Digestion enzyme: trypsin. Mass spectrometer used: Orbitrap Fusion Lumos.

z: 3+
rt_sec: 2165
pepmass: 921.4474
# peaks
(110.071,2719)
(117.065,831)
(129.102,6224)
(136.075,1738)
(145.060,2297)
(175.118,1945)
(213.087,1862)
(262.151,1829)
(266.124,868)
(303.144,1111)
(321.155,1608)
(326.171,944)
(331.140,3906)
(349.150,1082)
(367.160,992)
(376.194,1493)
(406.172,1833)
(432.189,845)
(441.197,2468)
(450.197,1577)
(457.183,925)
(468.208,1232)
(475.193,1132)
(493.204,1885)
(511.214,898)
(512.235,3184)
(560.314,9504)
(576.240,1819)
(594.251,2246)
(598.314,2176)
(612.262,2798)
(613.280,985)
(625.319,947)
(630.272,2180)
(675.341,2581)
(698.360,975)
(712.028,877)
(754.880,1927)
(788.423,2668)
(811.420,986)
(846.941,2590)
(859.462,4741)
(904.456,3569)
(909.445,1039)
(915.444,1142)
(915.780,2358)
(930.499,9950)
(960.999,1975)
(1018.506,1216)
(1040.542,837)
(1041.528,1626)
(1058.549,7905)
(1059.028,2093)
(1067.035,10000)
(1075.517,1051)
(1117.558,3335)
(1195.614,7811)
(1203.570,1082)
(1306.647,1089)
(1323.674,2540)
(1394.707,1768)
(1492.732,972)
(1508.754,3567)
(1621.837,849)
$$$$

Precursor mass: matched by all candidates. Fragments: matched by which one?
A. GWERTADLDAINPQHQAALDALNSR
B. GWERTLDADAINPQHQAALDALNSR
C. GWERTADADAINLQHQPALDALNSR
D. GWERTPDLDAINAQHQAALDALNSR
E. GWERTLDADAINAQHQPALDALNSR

Choice D, GWERTPDLDAINAQHQAALDALNSR. Matching the b and y ions to the spectrum gives 14 for A, 14 for B, 10 for C, 23 for D and 10 for E.

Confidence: 0.90
Fragment ions: 110.071 -> immonium H | 175.118 -> y1 | 213.087 -> int PD | 262.151 -> y2 | 266.124 -> int QH | 326.171 -> int PDL | 376.194 -> y3 | 441.197 -> int PDLD | 512.235 -> int PDLDA | 560.314 -> y5 | 598.314 -> y11^2 | 625.319 -> int PDLDAI | 675.341 -> y6 | 754.880 -> y14^2 | 788.423 -> y7 | 811.420 -> y15^2 | 846.941 -> y16^2 | 859.462 -> y8 | 904.456 -> y17^2 | 915.444 -> prec-H2O^3 | 915.780 -> prec-NH3^3 | 930.499 -> y9 | 960.999 -> y18^2 | 1018.506 -> y19^2 | 1040.542 -> y10-H2O | 1041.528 -> y10-NH3 | 1058.549 -> y10 | 1067.035 -> y20^2 | 1117.558 -> y21^2 | 1195.614 -> y11 | 1306.647 -> y12-NH3 | 1323.674 -> y12 | 1394.707 -> y13 | 1508.754 -> y14 | 1621.837 -> y15